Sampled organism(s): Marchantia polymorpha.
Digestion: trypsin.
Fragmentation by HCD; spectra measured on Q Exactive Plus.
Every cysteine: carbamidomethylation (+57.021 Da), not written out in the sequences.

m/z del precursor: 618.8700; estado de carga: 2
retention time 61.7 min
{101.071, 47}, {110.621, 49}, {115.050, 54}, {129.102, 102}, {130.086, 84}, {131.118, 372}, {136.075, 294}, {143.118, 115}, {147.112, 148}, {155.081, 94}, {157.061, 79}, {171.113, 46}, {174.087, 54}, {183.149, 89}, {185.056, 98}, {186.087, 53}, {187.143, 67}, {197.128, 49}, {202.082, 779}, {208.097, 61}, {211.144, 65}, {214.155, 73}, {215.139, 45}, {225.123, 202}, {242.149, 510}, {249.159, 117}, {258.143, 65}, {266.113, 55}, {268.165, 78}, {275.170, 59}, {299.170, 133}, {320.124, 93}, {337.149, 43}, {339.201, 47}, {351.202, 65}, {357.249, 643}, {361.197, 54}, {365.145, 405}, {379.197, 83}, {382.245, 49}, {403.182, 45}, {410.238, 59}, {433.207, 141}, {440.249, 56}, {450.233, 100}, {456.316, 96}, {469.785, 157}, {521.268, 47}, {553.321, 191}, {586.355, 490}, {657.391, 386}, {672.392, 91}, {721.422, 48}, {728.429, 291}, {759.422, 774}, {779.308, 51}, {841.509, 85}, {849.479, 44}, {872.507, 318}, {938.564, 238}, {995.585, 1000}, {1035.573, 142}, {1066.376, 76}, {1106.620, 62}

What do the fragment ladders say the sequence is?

The precursor, m/z 618.8700 with charge state 2+, has neutral mass 1235.725 Da.

y ions, from the C-terminus, starting at water plus a proton (19.018):
y1 147.112: +128.094 = K
y2 275.170: +128.058 = Q
y(n) 586.355: +311.185 = a gap that this step does not resolve
y(n) 657.391: +71.036 = A
y(n) 728.429: +71.038 = A
y(n) 841.509: +113.080 = L/I
y(n) 938.564: +97.055 = P
y(n) 995.585: +57.021 = G
Remaining mass between the last y ion and MH+: 241.15 = a gap, perhaps L/I + Q

Stepping through the b ions from the N-terminus, beginning from a proton (1.007):
b2 242.149: +241.142 = a gap, perhaps L/I + Q
b3 299.170: +57.021 = G
b(n) 849.479: +550.309 = a gap that this step does not resolve
MH+ - H2O - last b ion: 369.24 = a gap that this step does not resolve

The complement of y 586.355 lies 198.09 from b 849.479: a gap, perhaps P + T
The complement of y 275.170 lies 113.09 from b 849.479: L/I

That gives <241.142>GPLAA<198.09>LQK; these steps do not settle the rest. L is written for L/I.

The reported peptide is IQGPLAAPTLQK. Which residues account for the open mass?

- IQ: calculated 241.143, observed 241.142
- PT: calculated 198.100, observed 198.09
Peptide mass: 1235.724 Da (calculated).

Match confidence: secure
Explained peaks: 101.071 Q immonium | 129.102 y1-H2O | 130.086 y1-NH3 | 147.112 y1 | 155.081 GP internal | 183.149 PL-CO internal | 186.087 QG internal | 187.143 TL-CO internal | 197.128 TL-H2O internal | 211.144 PL internal | 214.155 a2 | 215.139 TL internal | 225.123 b2-NH3 | 242.149 b2 | 258.143 y2-NH3 | 268.165 GPL internal | 275.170 y2 | 299.170 b3 | 339.201 GPLA internal | 379.197 b4-NH3 | 440.249 PTLQ internal | 469.785 y9^2 | 553.321 y11-H2O^2 | 586.355 y5 | 657.391 y6 | 728.429 y7 | 841.509 y8 | 849.479 b9 | 938.564 y9 | 995.585 y10 | 1106.620 y11-NH3